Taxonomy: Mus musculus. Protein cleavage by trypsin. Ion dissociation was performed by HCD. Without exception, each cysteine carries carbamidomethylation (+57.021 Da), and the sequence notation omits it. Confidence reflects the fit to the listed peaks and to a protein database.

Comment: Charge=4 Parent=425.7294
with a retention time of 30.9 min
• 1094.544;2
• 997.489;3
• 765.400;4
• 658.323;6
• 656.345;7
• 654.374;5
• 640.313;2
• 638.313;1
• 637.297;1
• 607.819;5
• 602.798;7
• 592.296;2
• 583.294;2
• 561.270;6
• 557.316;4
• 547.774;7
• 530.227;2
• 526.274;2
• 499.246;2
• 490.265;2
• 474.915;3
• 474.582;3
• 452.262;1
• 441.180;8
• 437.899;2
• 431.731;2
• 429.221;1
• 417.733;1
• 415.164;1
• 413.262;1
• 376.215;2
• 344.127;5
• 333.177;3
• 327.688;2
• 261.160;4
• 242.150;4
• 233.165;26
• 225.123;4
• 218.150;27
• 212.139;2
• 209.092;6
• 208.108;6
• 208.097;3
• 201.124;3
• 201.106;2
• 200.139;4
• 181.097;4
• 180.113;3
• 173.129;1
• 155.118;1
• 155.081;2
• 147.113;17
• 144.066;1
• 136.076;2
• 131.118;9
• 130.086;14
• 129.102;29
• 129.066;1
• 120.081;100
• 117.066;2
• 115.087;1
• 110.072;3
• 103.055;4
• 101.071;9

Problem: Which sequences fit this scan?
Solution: FLQPGSQRKPPMDAK, probability 0.99

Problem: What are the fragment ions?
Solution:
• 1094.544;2 ?
• 997.489;3 ?
• 765.400;4 ?
• 658.323;6 y6
• 656.345;7 y12++
• 654.374;5 ?
• 640.313;2 y6-H2O
• 638.313;1 ?
• 637.297;1 ?
• 607.819;5 y11++
• 602.798;7 ?
• 592.296;2 ?
• 583.294;2 ?
• 561.270;6 y5
• 557.316;4 ?
• 547.774;7 ?
• 530.227;2 ?
• 526.274;2 int PGSQR
• 499.246;2 ?
• 490.265;2 ?
• 474.915;3 ?
• 474.582;3 ?
• 452.262;1 ?
• 441.180;8 int PPMD
• 437.899;2 y12+++
• 431.731;2 ?
• 429.221;1 int GSQR
• 417.733;1 ?
• 415.164;1 int PMDA
• 413.262;1 int QRK
• 376.215;2 ?
• 344.127;5 int PMD
• 333.177;3 y3
• 327.688;2 ?
• 261.160;4 b2
• 242.150;4 int LQ
• 233.165;26 a2
• 225.123;4 ?
• 218.150;27 y2
• 212.139;2 ?
• 209.092;6 ?
• 208.108;6 ?
• 208.097;3 ?
• 201.124;3 y2-NH3
• 201.106;2 ?
• 200.139;4 y2-H2O
• 181.097;4 ?
• 180.113;3 ?
• 173.129;1 ?
• 155.118;1 ?
• 155.081;2 int PG
• 147.113;17 y1
• 144.066;1 ?
• 136.076;2 ?
• 131.118;9 ?
• 130.086;14 y1-NH3
• 129.102;29 y1-H2O
• 129.066;1 ?
• 120.081;100 imm F
• 117.066;2 ?
• 115.087;1 ?
• 110.072;3 ?
• 103.055;4 ?
• 101.071;9 imm Q